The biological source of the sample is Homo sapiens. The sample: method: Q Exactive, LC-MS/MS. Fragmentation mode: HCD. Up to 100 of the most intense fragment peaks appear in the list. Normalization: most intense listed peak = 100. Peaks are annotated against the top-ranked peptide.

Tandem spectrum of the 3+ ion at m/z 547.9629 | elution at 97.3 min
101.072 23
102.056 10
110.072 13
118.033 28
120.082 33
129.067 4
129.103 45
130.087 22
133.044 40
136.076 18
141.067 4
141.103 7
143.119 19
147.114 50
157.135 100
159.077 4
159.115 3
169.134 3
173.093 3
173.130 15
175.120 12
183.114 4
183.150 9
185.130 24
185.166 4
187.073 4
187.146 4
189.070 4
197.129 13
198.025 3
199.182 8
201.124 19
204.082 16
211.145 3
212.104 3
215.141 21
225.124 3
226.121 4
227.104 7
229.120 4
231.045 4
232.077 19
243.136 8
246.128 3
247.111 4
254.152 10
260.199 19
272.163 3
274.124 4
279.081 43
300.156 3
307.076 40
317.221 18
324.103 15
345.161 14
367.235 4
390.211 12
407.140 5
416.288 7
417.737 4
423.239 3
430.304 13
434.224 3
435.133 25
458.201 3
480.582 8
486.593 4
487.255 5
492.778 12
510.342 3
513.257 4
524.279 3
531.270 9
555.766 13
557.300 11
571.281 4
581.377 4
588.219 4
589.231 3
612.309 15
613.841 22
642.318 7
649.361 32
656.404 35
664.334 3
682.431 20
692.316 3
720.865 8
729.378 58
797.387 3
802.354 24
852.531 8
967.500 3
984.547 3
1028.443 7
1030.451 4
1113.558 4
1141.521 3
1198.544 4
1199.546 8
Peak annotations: immonium E (102.056) | y1-H2O (129.103) | y1-NH3 (130.087) | immonium C(cam) (133.044) | y1 (147.114) | a2 (157.135) | y3++ (159.115) | b2 (185.130) | y2 (260.199) | int LEG (300.156) | y3 (317.221) | b3 (345.161) | y4 (430.304) | int EGRD (458.201) | y9++ (492.778) | y14+++ (524.279) | y10++ (557.300) | y11++ (613.841) | y12++ (649.361) | y6 (656.404) | y13-NH3++ (720.865) | y13++ (729.378) | y9 (984.547)
Peptide: ALC(+57.02)ALEGRDPELGLK 99%
PTMs: carbamidomethylation on C3
Mass error: +6.9 ppm
Explained intensity: 44%
Bond coverage: 11 of 14
Protein match: Elongation factor Tu, mitochondrial (TUFM, P49411)
Precursor neutral mass: 1640.867 Da
Order not shown by the fragments: G7-D9, P10-E11